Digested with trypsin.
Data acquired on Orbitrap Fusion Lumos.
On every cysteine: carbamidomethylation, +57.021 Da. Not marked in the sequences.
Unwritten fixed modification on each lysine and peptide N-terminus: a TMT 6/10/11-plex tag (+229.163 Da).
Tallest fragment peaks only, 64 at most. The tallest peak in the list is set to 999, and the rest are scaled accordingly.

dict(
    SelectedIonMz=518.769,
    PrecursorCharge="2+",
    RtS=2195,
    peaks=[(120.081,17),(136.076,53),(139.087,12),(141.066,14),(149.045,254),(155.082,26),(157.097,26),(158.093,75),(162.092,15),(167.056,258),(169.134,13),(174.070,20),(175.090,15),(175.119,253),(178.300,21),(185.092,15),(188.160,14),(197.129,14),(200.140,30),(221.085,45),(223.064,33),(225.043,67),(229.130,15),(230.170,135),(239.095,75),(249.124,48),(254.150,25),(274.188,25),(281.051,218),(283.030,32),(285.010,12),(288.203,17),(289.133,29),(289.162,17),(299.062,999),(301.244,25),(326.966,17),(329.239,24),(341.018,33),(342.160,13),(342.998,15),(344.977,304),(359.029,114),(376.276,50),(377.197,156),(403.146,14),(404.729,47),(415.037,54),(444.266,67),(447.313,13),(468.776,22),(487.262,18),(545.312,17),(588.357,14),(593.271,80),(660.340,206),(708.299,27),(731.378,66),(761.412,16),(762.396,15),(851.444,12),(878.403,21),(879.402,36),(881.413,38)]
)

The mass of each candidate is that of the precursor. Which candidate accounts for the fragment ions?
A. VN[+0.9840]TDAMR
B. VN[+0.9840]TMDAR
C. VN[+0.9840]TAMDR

The answer is A, VN[+0.9840]TDAMR.

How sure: high, 99%
Annotated peaks:
y1: 175.119
b4: 660.340
y3: 377.197
cleaved tag: 230.170
y5: 593.271
y1-NH3: 158.093
b2: 444.266
b5: 731.378
y2-NH3: 289.133
y6: 708.299
a1: 301.244
b1: 329.239
b3: 545.312
internal N[+0.9840]TDA: 403.146